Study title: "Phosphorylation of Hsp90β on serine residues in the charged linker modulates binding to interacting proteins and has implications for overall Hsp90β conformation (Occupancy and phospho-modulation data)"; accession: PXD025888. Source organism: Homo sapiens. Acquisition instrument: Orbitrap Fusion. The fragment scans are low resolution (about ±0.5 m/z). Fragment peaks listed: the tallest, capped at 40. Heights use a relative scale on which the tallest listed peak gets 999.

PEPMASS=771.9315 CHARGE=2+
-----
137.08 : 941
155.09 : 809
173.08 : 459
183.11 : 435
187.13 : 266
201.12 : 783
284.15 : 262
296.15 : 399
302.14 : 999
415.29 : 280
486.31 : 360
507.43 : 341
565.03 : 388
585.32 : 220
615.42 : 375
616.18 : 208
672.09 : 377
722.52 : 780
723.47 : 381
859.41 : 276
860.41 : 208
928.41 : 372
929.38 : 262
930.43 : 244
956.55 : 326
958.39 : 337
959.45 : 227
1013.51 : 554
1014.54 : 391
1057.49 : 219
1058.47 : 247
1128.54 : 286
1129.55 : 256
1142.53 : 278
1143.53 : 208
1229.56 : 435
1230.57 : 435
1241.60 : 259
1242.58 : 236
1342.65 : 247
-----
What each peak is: 155.09 (y1+), 302.14 (y2+), 415.29 (y3+), 486.31 (y4+), 585.32 (y5+), 859.41 (y7+), 956.55 (y8+), 1013.51 (y9+), 507.43 (y9++), 1142.53 (y10+), 1229.56 (y11+), 615.42 (y11++), 1342.65 (y12+), 672.09 (y12++), 201.12 (b2+), 958.39 (b9+), 1057.49 (b10+), 1128.54 (b11+), 565.03 (b11++), 1241.60 (b12+), 137.08 (y1-H2O+), 284.15 (y2-H2O+), 183.11 (b2-H2O+), 296.15 (b3-H2O+), 173.08 (a2+), 722.52 (y6+ or y13++), 959.45 (b9+ iso1), 1014.54 (y9+ iso1), 1129.55 (b11+ iso1), 1143.53 (y10+ iso1), 1242.58 (b12+ iso1)
Match: VTLSEGPHHVALFK[Label:13C(6)15N(2)]
Chance of being right: 99%
Competing matches: none close
Modified residues: a heavy SILAC label on K14; Theoretical neutral mass: 1541.8446 Da; Precursor mass error: +2.5 ppm; Matched intensity: 83%; Backbone bonds with an ion: 11 of 13; Protein's organism: Homo sapiens; Neutral mass: 1541.848 Da